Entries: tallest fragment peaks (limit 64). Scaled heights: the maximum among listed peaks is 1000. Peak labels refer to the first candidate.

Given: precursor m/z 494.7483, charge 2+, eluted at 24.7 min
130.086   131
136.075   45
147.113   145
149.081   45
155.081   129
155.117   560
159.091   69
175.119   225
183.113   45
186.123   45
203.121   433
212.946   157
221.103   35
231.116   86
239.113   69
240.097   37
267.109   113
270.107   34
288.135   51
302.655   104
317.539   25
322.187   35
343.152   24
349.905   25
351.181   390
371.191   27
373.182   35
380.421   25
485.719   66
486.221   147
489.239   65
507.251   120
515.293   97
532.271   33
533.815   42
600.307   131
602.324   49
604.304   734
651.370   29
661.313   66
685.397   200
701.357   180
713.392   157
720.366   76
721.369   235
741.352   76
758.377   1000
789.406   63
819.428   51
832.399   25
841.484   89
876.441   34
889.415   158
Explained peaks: 175.119 = y1 +R, 507.251 = y5, 604.304 = y6 +P, 302.655 = y6^2, 701.357 = y7 +P, 351.181 = y7^2, 758.377 = y8 +G, 889.415 = y9 +M, 231.116 = b2 +VM, 288.135 = b3 +G, 489.239 = y5-18, 741.352 = y8-17, 203.121 = a2, 155.081 = GP internal
Match: VMGPPSSGTR - 0.99
Mods: none; Formula: C40H69N13O14S; Monoisotopic mass: 987.4808 Da; Error: +1.3 ppm; Intensity explained: 53%; Bonds covered: 6 of 9; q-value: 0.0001; Protein match: Centromere protein T (Cenpt, Q3TJM4); Protein's organism: Mus musculus

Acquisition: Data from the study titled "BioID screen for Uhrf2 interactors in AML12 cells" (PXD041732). The sample under study is from Mus musculus. The study asks which proteins interact with the ubiquitin ligase Uhrf2 in hepatocytes, since Uhrf2 regulates liver regeneration. AML12 cells with doxycycline-inducible Uhrf2-BioID were biotin-labelled, some also treated with the proteasome inhibitor MG-132, and biotinylated proteins were pulled down with streptavidin for mass spectrometry. The sample: strain: AML12; material: hepatocyte cell line cells; genotype: doxycycline-inducible Uhrf2-BioID; treatment: doxycycline + MG-132; dose: doxycycline 10 ug/ml, MG-132 5 uM; medium: DMEM, 10% FBS, 1% penicillin/streptomycin, 50 uM biotin; extract: streptavidin pull-down of biotinylated proteins. Proteolysis: trypsin. The measurements were made on Q Exactive HF.